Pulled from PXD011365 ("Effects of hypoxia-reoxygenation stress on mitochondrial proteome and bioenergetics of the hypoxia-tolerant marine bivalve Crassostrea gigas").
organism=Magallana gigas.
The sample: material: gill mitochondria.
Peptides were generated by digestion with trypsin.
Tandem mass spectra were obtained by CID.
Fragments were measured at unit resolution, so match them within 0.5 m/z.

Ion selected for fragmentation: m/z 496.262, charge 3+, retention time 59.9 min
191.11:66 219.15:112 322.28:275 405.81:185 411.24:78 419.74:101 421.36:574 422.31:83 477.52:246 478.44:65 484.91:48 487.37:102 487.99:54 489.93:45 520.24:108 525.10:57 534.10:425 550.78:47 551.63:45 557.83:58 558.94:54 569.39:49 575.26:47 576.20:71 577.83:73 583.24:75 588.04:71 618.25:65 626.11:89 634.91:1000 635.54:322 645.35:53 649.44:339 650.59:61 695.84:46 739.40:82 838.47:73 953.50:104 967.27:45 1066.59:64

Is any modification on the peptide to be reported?
Nope.

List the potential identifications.
AFNDKYVDIVFR
Probability correct: 99%
Other contenders: -

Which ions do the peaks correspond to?
322.28 -> y2; 421.36 -> y3; 649.44 -> y5; 520.24 -> y8 2+; 577.83 -> y9 2+; 634.91 -> y10 2+; 219.15 -> b2; 576.20 -> b5; 739.40 -> b6; 838.47 -> b7; 419.74 -> b7 2+; 953.50 -> b8; 477.52 -> b8 2+; 1066.59 -> b9; 534.10 -> b9 2+; 626.11 -> y10-H2O 2+; 191.11 -> a2; 422.31 -> y3 isotope; 650.59 -> y5 isotope

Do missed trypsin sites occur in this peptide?
After K5; 1 in total.

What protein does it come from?
EF-hand domain-containing protein (A0A8W8HVX8), residues 323 to 334.